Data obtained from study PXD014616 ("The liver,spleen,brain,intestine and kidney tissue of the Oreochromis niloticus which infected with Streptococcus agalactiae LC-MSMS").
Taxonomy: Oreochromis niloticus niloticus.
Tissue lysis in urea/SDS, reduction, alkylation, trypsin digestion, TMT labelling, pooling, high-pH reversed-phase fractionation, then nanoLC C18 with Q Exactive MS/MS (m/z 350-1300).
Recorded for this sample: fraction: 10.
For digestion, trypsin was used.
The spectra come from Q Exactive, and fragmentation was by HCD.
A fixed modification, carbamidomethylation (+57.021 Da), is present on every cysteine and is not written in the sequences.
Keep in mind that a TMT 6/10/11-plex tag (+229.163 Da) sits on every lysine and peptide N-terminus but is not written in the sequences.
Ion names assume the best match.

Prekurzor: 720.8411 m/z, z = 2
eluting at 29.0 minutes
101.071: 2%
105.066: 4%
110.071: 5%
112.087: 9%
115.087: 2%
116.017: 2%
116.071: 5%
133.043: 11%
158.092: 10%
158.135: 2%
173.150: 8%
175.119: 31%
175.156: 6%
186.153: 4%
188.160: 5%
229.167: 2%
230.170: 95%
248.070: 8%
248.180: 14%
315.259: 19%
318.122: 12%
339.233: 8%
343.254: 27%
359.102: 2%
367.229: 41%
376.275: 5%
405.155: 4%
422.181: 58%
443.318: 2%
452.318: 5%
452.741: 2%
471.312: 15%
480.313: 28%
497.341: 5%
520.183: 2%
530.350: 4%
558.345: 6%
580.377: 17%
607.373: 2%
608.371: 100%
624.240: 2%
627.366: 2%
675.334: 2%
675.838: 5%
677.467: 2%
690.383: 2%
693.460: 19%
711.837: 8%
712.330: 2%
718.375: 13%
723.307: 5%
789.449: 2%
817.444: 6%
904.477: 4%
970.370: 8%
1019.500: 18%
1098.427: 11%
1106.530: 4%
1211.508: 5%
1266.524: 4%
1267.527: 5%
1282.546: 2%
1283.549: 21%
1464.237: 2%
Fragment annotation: 101.071: Q immonium, 112.087: R-NH3 immonium, 133.043: C(cam) immonium, 158.092: y_1-NH3, 175.119: y_1, 230.170: tag ion, 315.259: a_1, 318.122: y_2-NH3, 343.254: b_1, 405.155: y_3-NH3, 422.181: y_3, 443.318: a_2, 471.312: b_2, 520.183: y_4-NH3, 530.350: a_3, 558.345: b_3, 624.240: y_5, 690.383: a_4, 711.837: prec-H2O++, 712.330: prec-NH3++, 718.375: b_4, 723.307: y_6, 789.449: a_5, 817.444: b_5, 904.477: b_6, 970.370: y_8, 1019.500: b_7, 1098.427: y_9, 1106.530: b_8
Peptide call: LQSCVSDSCR (high)
PTMs: only the fixed ones; Chemical formula: C53[13C]4H98N17[15N]O21S2; Monoisotopic mass: 1439.6700 Da; Precursor mass error: -1.6 ppm; Explained intensity: 53%; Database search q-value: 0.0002; Organism: Oreochromis niloticus; Measured neutral mass: 1439.668 Da; Residues whose order the peaks leave open: none